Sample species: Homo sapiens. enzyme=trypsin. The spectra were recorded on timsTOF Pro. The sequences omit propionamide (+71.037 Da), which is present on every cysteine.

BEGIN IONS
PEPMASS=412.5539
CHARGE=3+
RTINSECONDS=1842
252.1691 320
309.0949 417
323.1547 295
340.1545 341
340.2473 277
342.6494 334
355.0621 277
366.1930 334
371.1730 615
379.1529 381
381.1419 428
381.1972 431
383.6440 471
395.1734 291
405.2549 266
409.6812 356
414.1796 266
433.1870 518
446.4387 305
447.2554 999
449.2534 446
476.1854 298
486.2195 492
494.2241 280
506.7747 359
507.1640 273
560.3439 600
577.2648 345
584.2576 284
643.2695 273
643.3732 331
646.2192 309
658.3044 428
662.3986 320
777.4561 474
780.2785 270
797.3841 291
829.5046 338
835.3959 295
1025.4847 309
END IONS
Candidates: {"PFGCVTLGDKK": "60%"}
Observed mass: 1234.640 Da
Peak labels: y4 (447.2554), y5 (560.3439), y6-18 (643.3732), b6-18 (658.3044)